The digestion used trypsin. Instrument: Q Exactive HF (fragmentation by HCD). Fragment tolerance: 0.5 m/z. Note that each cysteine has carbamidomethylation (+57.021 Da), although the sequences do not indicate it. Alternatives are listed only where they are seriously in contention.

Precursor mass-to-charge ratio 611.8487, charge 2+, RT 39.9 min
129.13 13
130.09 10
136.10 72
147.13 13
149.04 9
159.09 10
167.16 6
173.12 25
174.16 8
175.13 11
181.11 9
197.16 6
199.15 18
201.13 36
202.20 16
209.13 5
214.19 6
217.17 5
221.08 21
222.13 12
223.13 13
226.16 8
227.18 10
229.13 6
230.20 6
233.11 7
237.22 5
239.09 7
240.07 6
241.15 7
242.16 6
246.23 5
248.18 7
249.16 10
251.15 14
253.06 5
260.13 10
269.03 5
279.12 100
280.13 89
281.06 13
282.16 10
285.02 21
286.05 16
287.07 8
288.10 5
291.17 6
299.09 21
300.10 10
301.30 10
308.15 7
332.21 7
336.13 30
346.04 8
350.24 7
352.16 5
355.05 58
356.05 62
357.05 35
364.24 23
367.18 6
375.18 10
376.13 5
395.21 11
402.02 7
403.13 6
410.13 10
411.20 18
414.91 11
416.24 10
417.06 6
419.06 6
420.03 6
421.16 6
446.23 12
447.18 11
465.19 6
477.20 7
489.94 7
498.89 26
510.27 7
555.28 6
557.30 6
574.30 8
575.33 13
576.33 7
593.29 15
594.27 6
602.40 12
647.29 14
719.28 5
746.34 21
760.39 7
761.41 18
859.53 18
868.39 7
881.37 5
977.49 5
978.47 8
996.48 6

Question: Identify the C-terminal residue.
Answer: K (lysine).

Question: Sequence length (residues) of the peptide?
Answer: The peptide has 10 residues.

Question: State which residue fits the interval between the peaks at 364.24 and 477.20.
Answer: Gap: 112.96 | Match: leucine or isoleucine (L/I) | Residue mass: 113.08

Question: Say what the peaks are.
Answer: 147.13 -> y1 +K; 248.18 -> y2 +T; 395.21 -> y3 +F; 510.27 -> y4 +D; 647.29 -> y5 +H; 746.34 -> y6 +V; 859.53 -> y7 +L; 996.48 -> y8 +H; 498.89 -> y8(2+); 227.18 -> b2 +LL; 364.24 -> b3 +H; 477.20 -> b4 +L; 129.13 -> y1-H2O; 978.47 -> y8-H2O; 209.13 -> b2-H2O; 199.15 -> a2; 336.13 -> a3

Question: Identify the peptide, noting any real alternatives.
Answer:
1) LLHLVHDFTK - high

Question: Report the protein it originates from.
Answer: Solute carrier family 12 member 2 (SLC12A2, P55011), residues 804 to 813.

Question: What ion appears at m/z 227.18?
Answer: Peak at m/z 227.18, assigned b2: the first 2 residues (LL), charge 1+.

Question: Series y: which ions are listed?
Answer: y1, y2, y3, y4, y5, y6, y7 and y8.